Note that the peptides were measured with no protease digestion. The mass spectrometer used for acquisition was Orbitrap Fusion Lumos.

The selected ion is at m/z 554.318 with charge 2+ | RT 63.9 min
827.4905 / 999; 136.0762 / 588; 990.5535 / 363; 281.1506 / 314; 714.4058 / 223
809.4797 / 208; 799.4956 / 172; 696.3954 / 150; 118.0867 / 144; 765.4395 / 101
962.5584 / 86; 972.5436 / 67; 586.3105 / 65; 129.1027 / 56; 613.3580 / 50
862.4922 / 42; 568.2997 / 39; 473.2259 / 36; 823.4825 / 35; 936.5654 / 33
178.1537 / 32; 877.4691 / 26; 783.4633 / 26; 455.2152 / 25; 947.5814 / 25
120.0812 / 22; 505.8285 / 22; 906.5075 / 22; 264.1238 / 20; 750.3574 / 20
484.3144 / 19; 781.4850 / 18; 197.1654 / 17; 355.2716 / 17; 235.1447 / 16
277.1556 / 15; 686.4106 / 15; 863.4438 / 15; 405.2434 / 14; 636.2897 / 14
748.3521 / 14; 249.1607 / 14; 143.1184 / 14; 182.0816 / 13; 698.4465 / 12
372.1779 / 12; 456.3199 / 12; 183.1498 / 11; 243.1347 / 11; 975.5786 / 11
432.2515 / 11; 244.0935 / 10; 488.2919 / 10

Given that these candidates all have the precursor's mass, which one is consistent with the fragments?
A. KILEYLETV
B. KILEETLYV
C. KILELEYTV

Candidate B: KILEETLYV. Matched b and y ion counts: 4 for A, 8 for B and 4 for C.

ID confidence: confident
Matched peaks:
118.0867,y1
136.0762,imm(Y)
243.1347,int(LE)
249.1607,int(LY-CO)
277.1556,int(LY)
281.1506,y2
355.2716,b3
372.1779,int(LEE)
405.2434,b7-H2O++
456.3199,a4
473.2259,int(LEET)
484.3144,b4
613.3580,b5
686.4106,a6
696.3954,b6-H2O
714.4058,b6
799.4956,a7
809.4797,b7-H2O
827.4905,b7
962.5584,a8
972.5436,b8-H2O
990.5535,b8